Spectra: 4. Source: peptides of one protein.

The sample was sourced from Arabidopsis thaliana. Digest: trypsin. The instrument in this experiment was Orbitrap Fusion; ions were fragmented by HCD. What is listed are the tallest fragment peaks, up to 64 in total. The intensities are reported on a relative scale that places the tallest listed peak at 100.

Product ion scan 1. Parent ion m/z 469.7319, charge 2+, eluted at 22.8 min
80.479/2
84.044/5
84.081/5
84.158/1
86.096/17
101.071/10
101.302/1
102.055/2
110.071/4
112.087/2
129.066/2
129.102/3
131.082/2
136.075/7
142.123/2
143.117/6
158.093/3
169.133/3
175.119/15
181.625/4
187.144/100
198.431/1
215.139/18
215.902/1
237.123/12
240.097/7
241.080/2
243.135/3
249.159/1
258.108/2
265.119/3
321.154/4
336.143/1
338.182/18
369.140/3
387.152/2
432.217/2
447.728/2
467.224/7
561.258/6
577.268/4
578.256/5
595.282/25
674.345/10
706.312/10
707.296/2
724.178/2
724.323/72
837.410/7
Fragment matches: 84.044 imm. E-H2O, 86.096 imm. L/I, 101.071 imm. Q, 102.055 imm. E, 112.087 imm. R-NH3, 136.075 imm. Y, 158.093 y1-NH3+, 175.119 y1+, 187.144 a2+, 215.139 b2+, 240.097 int. EQ-H2O, 243.135 int. LE, 258.108 int. EQ, 321.154 y2-NH3+, 338.182 y2+, 369.140 int. EQE-H2O, 387.152 int. EQE, 467.224 y3+, 577.268 y4-H2O+, 578.256 y4-NH3+, 595.282 y4+, 706.312 y5-H2O+, 707.296 y5-NH3+, 724.323 y5+, 837.410 y6+
Candidate: TLEQEYR
Assignment confidence: secure

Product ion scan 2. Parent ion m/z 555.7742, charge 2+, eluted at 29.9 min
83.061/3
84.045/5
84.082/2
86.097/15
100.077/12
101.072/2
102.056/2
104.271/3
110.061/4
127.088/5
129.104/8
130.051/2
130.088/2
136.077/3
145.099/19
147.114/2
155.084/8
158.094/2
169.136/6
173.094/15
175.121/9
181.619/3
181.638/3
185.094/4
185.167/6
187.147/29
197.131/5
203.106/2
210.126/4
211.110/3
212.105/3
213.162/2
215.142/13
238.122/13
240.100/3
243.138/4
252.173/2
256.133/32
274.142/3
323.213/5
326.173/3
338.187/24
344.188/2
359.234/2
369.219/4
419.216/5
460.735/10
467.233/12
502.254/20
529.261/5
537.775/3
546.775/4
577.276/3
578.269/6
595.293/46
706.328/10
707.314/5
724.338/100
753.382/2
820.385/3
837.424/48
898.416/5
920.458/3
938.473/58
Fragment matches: 84.045 imm. E-H2O, 86.097 imm. L/I, 101.072 imm. Q, 102.056 imm. E, 136.077 imm. Y, 145.099 a2+, 155.084 b2-H2O+, 158.094 y1-NH3+, 173.094 b2+, 175.121 y1+, 185.094 int. TT-H2O, 187.147 int. TL-CO, 197.131 int. TL-H2O, 203.106 int. TT, 215.142 int. TL, 243.138 int. LE, 256.133 b3-H2O+, 274.142 b3+, 338.187 y2+, 344.188 int. TLE, 369.219 b4-H2O+, 419.216 y6++, 460.735 y7-H2O++, 467.233 y3+, 546.775 precursor-H2O++, 578.269 y4-NH3+, 595.293 y4+, 706.328 y5-H2O+, 707.314 y5-NH3+, 724.338 y5+, 837.424 y6+, 920.458 y7-H2O+, 938.473 y7+
Candidate: ATTLEQEYR
Assignment confidence: secure

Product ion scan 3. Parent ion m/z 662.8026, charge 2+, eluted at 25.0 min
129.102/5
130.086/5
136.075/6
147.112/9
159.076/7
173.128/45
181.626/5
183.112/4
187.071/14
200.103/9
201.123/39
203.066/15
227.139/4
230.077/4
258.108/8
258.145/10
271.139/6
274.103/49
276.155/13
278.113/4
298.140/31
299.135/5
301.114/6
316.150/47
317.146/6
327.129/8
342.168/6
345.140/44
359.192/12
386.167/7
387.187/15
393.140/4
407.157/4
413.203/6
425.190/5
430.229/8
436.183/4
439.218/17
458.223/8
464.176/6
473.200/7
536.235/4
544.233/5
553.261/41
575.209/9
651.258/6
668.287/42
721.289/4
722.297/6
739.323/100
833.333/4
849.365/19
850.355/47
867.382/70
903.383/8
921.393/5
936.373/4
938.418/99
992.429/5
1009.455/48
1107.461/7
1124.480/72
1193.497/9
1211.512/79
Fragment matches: 129.102 y1-H2O+, 130.086 y1-NH3+, 136.075 imm. Y, 147.112 y1+, 159.076 int. DA-CO, 173.128 a2+, 183.112 b2-H2O+, 187.071 int. DA, 200.103 int. AQ, 201.123 b2+, 203.066 int. SD, 230.077 int. DN, 258.108 int. DAA, 258.145 y2-H2O+, 271.139 int. AAQ, 274.103 int. SDA, 276.155 y2+, 278.113 int. NY, 298.140 b3-H2O+, 301.114 int. ADN, 316.150 b3+, 345.140 int. SDAA, 359.192 a4+, 386.167 int. DAAQ, 387.187 b4+, 393.140 int. DNY, 407.157 int. NYE, 425.190 y7-H2O++, 430.229 a5+, 439.218 y3+, 458.223 b5+, 464.176 int. ADNY, 536.235 y4-NH3+, 553.261 y4+, 651.258 y5-NH3+, 668.287 y5+, 722.297 y6-NH3+, 739.323 y6+, 849.365 y7-H2O+, 850.355 y7-NH3+, 867.382 y7+, 921.393 y8-NH3+, 938.418 y8+, 992.429 y9-NH3+, 1009.455 y9+, 1107.461 y10-NH3+, 1124.480 y10+, 1193.497 y11-H2O+, 1211.512 y11+
Candidate: ISDAAQADNYEK
Assignment confidence: secure

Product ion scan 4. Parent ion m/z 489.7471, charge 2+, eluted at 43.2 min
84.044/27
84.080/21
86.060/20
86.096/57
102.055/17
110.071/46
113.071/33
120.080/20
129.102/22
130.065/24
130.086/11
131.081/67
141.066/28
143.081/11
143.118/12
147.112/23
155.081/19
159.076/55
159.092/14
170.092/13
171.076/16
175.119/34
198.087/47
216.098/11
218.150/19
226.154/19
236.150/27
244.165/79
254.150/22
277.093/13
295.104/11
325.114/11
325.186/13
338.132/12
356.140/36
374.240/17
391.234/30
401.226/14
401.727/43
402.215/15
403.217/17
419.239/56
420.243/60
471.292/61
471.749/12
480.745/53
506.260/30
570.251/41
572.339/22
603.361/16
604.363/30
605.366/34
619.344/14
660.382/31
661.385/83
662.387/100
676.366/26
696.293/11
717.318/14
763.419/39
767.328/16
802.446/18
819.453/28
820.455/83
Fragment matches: 84.044 imm. Q-NH3, 84.080 imm. K-NH3, 86.096 imm. L/I, 120.080 imm. F, 129.102 y1-H2O+, 130.086 y1-NH3+, 147.112 y1+, 198.087 b2-H2O+, 216.098 b2+, 226.154 y2-H2O+, 244.165 y2+, 391.234 y3+, 480.745 precursor-H2O++, 506.260 y4+, 570.251 b6-H2O+, 619.344 y5+, 676.366 y6+, 717.318 b7-H2O+
Candidate: QSSGLDFPK
Assignment confidence: secure

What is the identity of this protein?
Ketol-acid reductoisomerase, chloroplastic (At3g58610, Q05758).

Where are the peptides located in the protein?
ISDAAQADNYEK (194-205), QSSGLDFPK (228-236), ATTLEQEYR (299-307), TLEQEYR (301-307).

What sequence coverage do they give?
30/591 residues (5%).